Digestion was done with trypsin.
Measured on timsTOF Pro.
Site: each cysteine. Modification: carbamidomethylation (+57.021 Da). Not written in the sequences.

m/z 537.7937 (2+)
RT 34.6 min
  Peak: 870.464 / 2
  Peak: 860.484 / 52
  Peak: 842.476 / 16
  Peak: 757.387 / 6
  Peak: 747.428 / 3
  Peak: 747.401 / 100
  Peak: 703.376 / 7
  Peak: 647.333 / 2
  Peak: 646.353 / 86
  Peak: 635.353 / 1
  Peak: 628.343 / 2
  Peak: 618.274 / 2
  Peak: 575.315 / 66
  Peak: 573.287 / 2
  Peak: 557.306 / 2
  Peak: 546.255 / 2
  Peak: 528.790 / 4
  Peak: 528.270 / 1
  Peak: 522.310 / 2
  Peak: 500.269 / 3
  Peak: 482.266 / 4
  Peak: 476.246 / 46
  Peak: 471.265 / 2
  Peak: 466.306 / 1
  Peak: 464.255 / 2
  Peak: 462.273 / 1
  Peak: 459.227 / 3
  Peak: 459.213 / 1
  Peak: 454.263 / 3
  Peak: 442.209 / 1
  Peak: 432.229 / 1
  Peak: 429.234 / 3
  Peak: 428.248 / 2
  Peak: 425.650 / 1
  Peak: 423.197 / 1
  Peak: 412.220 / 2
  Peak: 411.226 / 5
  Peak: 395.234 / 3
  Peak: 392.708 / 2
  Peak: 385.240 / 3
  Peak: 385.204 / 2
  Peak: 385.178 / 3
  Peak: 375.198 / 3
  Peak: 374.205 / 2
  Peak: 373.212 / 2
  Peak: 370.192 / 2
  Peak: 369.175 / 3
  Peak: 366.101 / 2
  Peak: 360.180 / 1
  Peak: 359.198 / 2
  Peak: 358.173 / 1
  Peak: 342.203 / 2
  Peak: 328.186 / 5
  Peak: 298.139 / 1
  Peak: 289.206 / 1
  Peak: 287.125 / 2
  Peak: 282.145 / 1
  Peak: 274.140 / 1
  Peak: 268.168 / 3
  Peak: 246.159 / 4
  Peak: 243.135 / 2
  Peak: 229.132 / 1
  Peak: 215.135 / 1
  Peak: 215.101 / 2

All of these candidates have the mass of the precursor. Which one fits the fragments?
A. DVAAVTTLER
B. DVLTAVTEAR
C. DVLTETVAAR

Answer: B
Matching b and y ions: 3 for A, 12 for B and 8 for C.

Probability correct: 99%
Assigned peaks: b2 at 215.10; y2-17 at 229.13; y2 at 246.16; b3 at 328.19; y3-17 at 358.17; y7^2+ at 374.21; y3 at 375.20; b4-18 at 411.23; b4 at 429.23; y4-17 at 459.21; y4 at 476.25; b5-18 at 482.27; b5 at 500.27; p-18^2+ at 528.79; y5-18 at 557.31; y5 at 575.32; y6-18 at 628.34; y6 at 646.35; y7 at 747.40; y8-18 at 842.48; y8 at 860.48